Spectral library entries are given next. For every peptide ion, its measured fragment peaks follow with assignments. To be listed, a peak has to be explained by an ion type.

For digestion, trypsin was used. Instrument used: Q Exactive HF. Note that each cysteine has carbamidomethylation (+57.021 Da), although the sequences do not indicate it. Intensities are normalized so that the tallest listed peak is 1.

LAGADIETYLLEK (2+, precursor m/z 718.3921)
[
101.072[0.12] AG-CO internal
129.066[0.20] AG internal
129.103[0.24] y1-H2O
130.087[0.13] y1-NH3
136.076[0.19] imm(Y)
147.113[0.26] y1
157.134[1.00] a2
185.129[0.79] b2
200.103[0.12] AGA internal
201.124[0.24] DI-CO internal
229.118[0.10] DI internal
242.150[0.59] b3
244.093[0.23] GAD internal
258.146[0.18] y2-H2O
276.157[0.15] y2
315.131[0.20] AGAD internal
389.241[0.19] y3
428.215[0.10] b5
502.325[0.14] y4
766.436[0.09] y6
895.481[0.11] y7
]
Chance of being right: 0.99

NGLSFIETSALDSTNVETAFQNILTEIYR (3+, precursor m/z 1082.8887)
[
243.134[0.22] IE internal
285.156[0.39] b3
338.182[0.49] y2
451.265[0.34] y3
501.241[0.21] b5-H2O
580.311[0.42] y4
681.355[0.70] y5
761.380[0.23] b7
794.442[1.00] y6
907.516[0.21] y7
1002.492[0.23] b10-H2O
1021.566[0.62] y8
1149.625[0.55] y9
1296.695[0.92] y10
1367.726[0.41] y11
1468.769[0.48] y12
1579.809[0.25] y13-H2O
1597.814[0.51] y13
]
Chance of being right: 0.99